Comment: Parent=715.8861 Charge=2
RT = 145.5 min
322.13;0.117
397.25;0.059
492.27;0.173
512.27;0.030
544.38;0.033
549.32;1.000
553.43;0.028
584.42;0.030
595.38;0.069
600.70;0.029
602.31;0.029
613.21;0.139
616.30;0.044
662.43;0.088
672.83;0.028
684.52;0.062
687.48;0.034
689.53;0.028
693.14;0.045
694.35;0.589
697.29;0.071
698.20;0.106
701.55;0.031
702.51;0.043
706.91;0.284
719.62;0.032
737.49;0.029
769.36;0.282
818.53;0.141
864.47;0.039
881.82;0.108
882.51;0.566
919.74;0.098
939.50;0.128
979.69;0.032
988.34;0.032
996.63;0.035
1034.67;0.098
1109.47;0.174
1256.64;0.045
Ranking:
1) [Gln->pyro-Glu]-QTIADTVGIGGIFR [near certain, 99%]
Mods: cyclisation to pyroglutamate on the N-terminus
Formula: C64H103N17O20
Calculated mass: 1429.7565 Da
Precursor error: +0.8 ppm
Cleavages seen: 10 of 13
Taxon: Bacillus subtilis
Stretches of unproven order: Q1-I3, V7-G8
Assignments:
549.32: y5
694.35: b7-H2O
882.51: b9
706.91: precursor-H2O^2+
769.36: b8
1109.47: b12
492.27: y4
818.53: y8
613.21: b6
939.50: b10
322.13: y2
919.74: y9
1034.67: y10
662.43: y6
595.38: b6-H2O
397.25: b4
1256.64: b13
702.51: y7-NH3
864.47: b9-H2O
996.63: b11
544.38: y11-H2O^2+
512.27: b5
553.43: y11^2+

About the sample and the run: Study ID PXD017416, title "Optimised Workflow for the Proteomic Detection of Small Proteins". Organism: Bacillus subtilis subsp. subtilis str. 168. Conditions of this sample: strain: 168 trp+; material: cells; extract: trypsin digest; method: LTQ Orbitrap Elite, CID. Proteins were proteolysed with trypsin. Fragmentation | CID. Expect fragment mass errors of up to 0.5 m/z.